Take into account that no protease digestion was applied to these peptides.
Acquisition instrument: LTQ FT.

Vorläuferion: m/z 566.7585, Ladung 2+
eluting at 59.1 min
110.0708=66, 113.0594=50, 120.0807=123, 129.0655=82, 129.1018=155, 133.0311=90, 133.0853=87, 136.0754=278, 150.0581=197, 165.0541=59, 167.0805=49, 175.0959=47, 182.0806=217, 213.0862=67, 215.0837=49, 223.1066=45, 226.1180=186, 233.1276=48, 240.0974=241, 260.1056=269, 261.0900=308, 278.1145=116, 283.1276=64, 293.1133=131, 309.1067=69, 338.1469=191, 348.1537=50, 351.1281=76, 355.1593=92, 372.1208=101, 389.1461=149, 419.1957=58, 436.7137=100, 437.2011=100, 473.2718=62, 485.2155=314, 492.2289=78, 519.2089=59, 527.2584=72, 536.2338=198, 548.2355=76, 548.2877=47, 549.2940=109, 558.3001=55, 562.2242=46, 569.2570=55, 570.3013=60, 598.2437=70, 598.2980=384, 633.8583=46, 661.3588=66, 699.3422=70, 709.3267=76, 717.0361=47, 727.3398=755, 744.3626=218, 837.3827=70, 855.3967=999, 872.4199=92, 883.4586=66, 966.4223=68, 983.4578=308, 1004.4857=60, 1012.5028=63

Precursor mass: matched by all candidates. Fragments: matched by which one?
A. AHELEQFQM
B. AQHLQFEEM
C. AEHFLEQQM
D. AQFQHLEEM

C: AEHFLEQQM.

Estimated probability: 99%
What each peak is: 150.0581 = y1 | 278.1145 = y2 | 338.1469 = b3 | 485.2155 = b4 | 598.2980 = b5 | 727.3398 = b6 | 855.3967 = b7 | 983.4578 = b8 | 492.2289 = b8^2 | 260.1056 = y2-H2O | 261.0900 = y2-NH3 | 389.1461 = y3-NH3 | 709.3267 = b6-H2O | 837.3827 = b7-H2O | 419.1957 = b7-H2O^2 | 966.4223 = b8-NH3 | 570.3013 = a5 | 699.3422 = a6 | 527.2584 = internal EHFL | 110.0708 = Imm-H | 120.0807 = Imm-F